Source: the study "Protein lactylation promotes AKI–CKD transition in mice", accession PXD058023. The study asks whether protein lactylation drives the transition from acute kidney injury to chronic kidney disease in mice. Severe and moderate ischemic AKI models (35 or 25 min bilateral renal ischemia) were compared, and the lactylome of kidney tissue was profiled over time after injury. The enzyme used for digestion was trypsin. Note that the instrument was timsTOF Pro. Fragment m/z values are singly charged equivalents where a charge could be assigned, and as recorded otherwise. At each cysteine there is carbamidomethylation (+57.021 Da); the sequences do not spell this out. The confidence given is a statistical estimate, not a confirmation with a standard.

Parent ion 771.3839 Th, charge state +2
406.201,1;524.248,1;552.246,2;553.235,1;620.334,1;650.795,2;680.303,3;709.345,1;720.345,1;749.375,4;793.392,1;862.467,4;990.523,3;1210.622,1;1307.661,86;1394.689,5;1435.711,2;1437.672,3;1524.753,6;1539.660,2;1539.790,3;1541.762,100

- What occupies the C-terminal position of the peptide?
  R = arginine.

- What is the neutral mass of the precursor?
  By the relation M = (m/z − 1.00728) × 2, M is 1540.753 Da.

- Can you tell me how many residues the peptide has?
  A total of 13 residues.

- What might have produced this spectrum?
  #1 FSPGYQIEK[hydroxyisobutyryl]SSGR (confidence 0.90)

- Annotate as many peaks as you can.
  1541.762 parent
1307.661 y11
1394.689 y12
862.467 y7
749.375 y6
990.523 y8
680.303 b6
552.246 b5
620.334 y5
1210.622 y10
524.248 a5
406.201 y4
793.392 b7